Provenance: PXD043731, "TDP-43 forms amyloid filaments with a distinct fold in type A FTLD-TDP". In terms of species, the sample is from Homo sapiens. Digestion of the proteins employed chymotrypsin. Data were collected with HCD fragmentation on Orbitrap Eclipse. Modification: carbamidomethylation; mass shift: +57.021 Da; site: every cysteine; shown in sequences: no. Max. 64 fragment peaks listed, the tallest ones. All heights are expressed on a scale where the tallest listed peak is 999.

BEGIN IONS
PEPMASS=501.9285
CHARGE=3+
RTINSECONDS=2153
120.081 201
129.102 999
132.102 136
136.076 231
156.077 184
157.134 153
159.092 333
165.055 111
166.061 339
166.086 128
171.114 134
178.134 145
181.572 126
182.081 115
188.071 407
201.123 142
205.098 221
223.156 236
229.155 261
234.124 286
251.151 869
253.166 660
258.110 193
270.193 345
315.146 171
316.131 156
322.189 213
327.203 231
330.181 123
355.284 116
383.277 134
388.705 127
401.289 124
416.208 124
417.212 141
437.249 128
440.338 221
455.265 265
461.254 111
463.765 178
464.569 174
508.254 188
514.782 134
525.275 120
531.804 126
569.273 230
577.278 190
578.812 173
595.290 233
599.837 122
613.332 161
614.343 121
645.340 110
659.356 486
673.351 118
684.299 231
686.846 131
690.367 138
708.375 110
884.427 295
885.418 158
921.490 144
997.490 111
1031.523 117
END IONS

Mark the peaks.
205.098  y1
461.254  y3
659.356  y5
330.181  y5++
251.151  b2
322.189  b3
508.254  b5
708.375  b7
315.146  y2-H2O
316.131  y2-NH3
686.846  y12-H2O++
690.367  b7-H2O
223.156  a2
258.110  int AAD
327.203  int PTK
455.265  int PTKQ
159.092  immonium W

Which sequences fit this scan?
  LHAADISHPTKQW (confidence 0.99)